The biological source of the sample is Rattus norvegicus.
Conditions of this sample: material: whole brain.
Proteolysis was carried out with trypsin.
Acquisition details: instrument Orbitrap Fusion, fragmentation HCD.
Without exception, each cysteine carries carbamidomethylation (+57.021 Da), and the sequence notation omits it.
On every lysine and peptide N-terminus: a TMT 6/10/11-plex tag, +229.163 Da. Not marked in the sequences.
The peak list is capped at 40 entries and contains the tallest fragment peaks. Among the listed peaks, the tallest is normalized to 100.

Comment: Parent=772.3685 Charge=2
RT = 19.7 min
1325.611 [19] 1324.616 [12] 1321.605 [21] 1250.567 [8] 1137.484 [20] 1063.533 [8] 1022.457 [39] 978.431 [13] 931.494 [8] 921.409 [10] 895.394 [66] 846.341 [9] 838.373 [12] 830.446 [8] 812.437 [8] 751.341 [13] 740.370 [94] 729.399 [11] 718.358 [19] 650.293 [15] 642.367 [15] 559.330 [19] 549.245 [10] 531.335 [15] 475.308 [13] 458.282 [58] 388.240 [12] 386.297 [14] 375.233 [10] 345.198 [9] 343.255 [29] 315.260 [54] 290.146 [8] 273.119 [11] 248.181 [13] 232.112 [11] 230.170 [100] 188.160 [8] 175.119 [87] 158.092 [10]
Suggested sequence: LDTM(+15.99)STTCVDR - 99%
Modifications: oxidation on M4
Molecular formula: C58[13C]4H107N16[15N]O24S2
Calculated mass: 1542.7221 Da
Share of listed intensity explained: 70%
Bond coverage: 9 of 10
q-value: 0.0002
Taxon: Rattus norvegicus
Stretches of unproven order: C8-V9
Peak labels: y1-NH3 = 158.092 | y1 = 175.119 | cleaved tag = 230.170 | y2-NH3 = 273.119 | y2 = 290.146 | a1 = 315.260 | b1 = 343.255 | b2 = 458.282 | a3 = 531.335 | y4 = 549.245 | b3 = 559.330 | b4-CH4SO = 642.367 | y5 = 650.293 | b5-CH4SO = 729.399 | precursor-CH4SO++ = 740.370 | y6 = 751.341 | b6-CH4SO = 830.446 | y7 = 838.373 | y8-CH4SO = 921.409 | b7-CH4SO = 931.494 | y9-CH4SO = 1022.457 | y10-CH4SO = 1137.484